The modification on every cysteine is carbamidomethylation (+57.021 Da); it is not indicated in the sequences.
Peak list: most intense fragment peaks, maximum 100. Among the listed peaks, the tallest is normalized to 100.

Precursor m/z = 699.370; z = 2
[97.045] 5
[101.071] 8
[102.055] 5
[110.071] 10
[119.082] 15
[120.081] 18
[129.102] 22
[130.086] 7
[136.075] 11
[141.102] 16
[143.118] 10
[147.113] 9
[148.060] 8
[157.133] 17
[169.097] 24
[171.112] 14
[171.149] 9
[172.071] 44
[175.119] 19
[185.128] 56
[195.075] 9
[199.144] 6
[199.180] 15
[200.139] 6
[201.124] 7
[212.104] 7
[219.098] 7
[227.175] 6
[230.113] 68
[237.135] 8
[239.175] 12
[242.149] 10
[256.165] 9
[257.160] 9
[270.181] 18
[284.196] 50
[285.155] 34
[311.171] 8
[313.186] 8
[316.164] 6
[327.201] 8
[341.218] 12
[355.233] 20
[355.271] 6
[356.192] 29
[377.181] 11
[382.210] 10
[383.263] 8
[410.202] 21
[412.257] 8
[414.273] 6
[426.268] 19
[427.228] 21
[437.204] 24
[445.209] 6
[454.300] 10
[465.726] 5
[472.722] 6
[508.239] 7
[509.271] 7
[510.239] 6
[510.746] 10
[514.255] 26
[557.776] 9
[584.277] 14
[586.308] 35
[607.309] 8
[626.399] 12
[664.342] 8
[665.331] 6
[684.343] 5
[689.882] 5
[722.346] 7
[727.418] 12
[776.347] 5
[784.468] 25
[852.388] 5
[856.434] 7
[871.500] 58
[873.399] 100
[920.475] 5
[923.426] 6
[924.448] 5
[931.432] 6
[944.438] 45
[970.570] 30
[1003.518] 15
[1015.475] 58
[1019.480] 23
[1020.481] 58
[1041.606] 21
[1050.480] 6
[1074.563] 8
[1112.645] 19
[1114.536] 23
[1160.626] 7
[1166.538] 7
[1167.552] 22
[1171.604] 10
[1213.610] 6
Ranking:
#1 LAVVAAPFDHMAR - 0.99
Modified residues: none
Formula: C63H100N18O16S
Matched intensity: 34%
Backbone bonds with an ion: 8 of 12
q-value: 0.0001
Order not shown by the fragments: L1-A2, F8-D9, H10-A12
Labelled peaks:
y7	873.399
y9	1015.475
b2	185.128
b3	284.196
y8	944.438
y4	514.255
y7++	437.204
y10	1114.536
y1	175.119
imm. F	120.081
int. AVV	270.181
a2	157.133
int. AVVA	341.218
b5	454.300
int. VAA	242.149
imm. H	110.071
y10++	557.776
b4	383.263
y11++	607.309
y9++	508.239
a4	355.271
y11	1213.610
int. APF	316.164
y8++	472.722
y6	776.347
Probably co-isolated: TQFPAEAAEFER (2+), giving b2 230.113, b3 377.181, y6 722.346, y9 1019.480, y10 1166.538

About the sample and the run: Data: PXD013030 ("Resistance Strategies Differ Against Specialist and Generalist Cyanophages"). Recorded for this sample: organism: Synechococcus; treatment: cyanophage infection. Protease: trypsin. Note that the data were acquired on Q Exactive with HCD fragmentation.